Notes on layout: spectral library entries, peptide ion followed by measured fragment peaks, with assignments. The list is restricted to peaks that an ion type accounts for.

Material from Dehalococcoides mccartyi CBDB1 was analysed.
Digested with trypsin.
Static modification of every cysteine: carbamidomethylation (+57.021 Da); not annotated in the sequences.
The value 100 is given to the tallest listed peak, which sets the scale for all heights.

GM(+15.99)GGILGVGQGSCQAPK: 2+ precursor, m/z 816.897
	mz=226.156 ab=7 label=y2-H2O
	mz=244.165 ab=24 label=y2
	mz=315.204 ab=10 label=y3
	mz=319.107 ab=9 label=b4
	mz=368.194 ab=18 label=b5-CH4SO
	mz=404.197 ab=19 label=a5
	mz=432.192 ab=28 label=b5
	mz=481.277 ab=19 label=b6-CH4SO
	mz=517.281 ab=17 label=a6
	mz=545.276 ab=14 label=b6
	mz=602.297 ab=11 label=b7
	mz=637.366 ab=12 label=b8-CH4SO
	mz=673.374 ab=13 label=a8
	mz=683.354 ab=10 label=b8-H2O
	mz=701.365 ab=20 label=b8
	mz=714.861 ab=7 label=y15 2+
	mz=747.346 ab=28 label=y7
	mz=807.885 ab=6 label=parent-H2O 2+
	mz=808.392 ab=11 label=parent-H2O 2+ isotope
	mz=875.400 ab=13 label=y8
	mz=886.440 ab=8 label=b10
	mz=932.427 ab=88 label=y9
	mz=1031.494 ab=18 label=y10
	mz=1088.517 ab=100 label=y11
	mz=1201.602 ab=55 label=y12
	mz=1428.738 ab=7 label=y15
How sure: very strong, 99%

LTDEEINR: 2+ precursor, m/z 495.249
	mz=175.118 ab=5 label=y1
	mz=187.144 ab=29 label=a2
	mz=215.139 ab=22 label=b2
	mz=217.082 ab=4 label=TD internal
	mz=245.076 ab=3 label=DE internal
	mz=289.162 ab=6 label=y2
	mz=312.156 ab=4 label=b3-H2O
	mz=402.246 ab=13 label=y3
	mz=438.707 ab=4 label=y7 2+
	mz=531.287 ab=19 label=y4
	mz=642.317 ab=5 label=y5-H2O
	mz=660.331 ab=29 label=y5
	mz=758.338 ab=5 label=y6-NH3
	mz=775.359 ab=100 label=y6
	mz=858.399 ab=5 label=y7-H2O
	mz=859.385 ab=4 label=y7-NH3
	mz=876.408 ab=56 label=y7
How sure: very strong, 99%

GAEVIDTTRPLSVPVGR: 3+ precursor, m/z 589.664
	mz=175.119 ab=2 label=y1
	mz=183.113 ab=2 label=LS-H2O internal
	mz=201.124 ab=4 label=LS internal
	mz=214.635 ab=2 label=y4 2+
	mz=229.119 ab=4 label=EV internal
	mz=230.112 ab=1 label=a3
	mz=258.109 ab=24 label=b3
	mz=329.182 ab=8 label=a4
	mz=357.177 ab=16 label=b4
	mz=412.754 ab=1 label=y8 2+
	mz=428.262 ab=8 label=y4
	mz=442.267 ab=2 label=a5
	mz=470.261 ab=3 label=b5
	mz=474.231 ab=1 label=DTTR internal
	mz=490.805 ab=3 label=y9 2+
	mz=541.328 ab=5 label=y10 2+
	mz=582.848 ab=1 label=y11-H2O 2+
	mz=583.661 ab=5 label=parent-H2O 3+
	mz=591.852 ab=24 label=y11 2+
	mz=614.363 ab=3 label=y6
	mz=640.361 ab=4 label=y12-H2O 2+
	mz=649.366 ab=67 label=y12 2+
	mz=696.903 ab=4 label=y13-H2O 2+
	mz=705.908 ab=100 label=y13 2+
	mz=746.438 ab=1 label=y14-H2O 2+
	mz=755.442 ab=42 label=y14 2+
	mz=810.959 ab=4 label=y15-H2O 2+
	mz=819.964 ab=16 label=y15 2+
	mz=824.501 ab=11 label=y8
	mz=943.490 ab=1 label=b9
How sure: very strong, 99%